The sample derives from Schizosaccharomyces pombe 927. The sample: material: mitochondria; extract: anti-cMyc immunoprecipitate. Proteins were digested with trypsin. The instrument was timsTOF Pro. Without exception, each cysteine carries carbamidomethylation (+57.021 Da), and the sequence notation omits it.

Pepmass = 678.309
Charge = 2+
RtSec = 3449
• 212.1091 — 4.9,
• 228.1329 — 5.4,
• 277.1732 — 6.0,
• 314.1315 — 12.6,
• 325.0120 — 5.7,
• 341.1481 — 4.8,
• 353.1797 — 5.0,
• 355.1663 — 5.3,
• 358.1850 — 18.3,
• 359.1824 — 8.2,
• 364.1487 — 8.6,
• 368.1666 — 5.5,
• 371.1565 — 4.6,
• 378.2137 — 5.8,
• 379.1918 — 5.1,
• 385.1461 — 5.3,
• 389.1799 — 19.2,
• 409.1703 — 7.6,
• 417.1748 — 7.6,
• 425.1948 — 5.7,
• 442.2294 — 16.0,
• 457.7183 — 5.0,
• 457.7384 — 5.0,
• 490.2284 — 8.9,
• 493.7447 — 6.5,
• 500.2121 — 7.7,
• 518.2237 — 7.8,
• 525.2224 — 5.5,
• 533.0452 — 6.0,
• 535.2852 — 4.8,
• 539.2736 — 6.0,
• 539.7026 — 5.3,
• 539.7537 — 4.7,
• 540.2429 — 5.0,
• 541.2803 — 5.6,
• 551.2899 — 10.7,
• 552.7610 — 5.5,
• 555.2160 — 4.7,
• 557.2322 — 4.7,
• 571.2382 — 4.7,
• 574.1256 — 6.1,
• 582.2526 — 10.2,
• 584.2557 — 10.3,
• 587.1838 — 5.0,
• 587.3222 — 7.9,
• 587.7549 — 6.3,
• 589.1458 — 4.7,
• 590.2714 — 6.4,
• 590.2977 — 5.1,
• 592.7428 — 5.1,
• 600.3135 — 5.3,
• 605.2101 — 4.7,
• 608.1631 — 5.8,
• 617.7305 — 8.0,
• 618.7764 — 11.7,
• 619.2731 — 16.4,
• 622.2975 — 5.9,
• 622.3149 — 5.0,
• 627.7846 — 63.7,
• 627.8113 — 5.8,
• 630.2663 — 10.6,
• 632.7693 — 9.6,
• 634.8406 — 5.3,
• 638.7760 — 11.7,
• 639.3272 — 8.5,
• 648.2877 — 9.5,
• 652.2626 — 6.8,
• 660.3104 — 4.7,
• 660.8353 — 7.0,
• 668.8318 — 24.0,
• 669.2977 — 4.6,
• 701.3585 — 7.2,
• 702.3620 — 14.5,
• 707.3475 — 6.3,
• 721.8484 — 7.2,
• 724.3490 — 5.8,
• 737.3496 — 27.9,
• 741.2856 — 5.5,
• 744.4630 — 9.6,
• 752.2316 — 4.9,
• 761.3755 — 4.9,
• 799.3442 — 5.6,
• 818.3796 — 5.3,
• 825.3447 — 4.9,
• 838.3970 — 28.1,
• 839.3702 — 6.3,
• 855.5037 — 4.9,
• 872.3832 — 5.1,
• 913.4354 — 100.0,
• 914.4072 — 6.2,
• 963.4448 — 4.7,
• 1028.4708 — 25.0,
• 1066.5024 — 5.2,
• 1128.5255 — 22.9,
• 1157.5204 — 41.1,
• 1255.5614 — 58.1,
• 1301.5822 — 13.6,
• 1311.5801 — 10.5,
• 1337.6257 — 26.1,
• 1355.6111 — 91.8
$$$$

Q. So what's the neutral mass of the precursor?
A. 1354.603 Da, found by subtracting 1.00728 from the m/z and multiplying the difference by 2.

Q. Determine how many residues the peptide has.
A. Length: 12 residues.

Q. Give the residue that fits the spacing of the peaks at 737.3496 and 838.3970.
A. Taking the difference yields 101.0474, in agreement with threonine (T), residue mass 101.0477.

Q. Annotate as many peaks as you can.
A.
- y5, 590.2714
- y6 +F, 737.3496
- y7 +T, 838.3970
- y10 +GDF, 1157.5204
- y11++ +P, 627.7846
- b4, 371.1565
- b5 +F, 518.2237
- b6 +T, 619.2731
- y11-H2O++, 618.7764
- b5-H2O, 500.2121
- a3, 228.1329
- a5, 490.2284
- p-H2O++, 669.2977
- p, 1355.6111

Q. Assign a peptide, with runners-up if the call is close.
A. TPGDFTFENAEK, probability 99%

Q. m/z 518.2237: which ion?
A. You are looking at b5 at m/z 518.2237, which corresponds to the first 5 residues (TPGDF), charge 1+.

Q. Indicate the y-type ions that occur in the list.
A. y5, y6, y7, y10 and y11.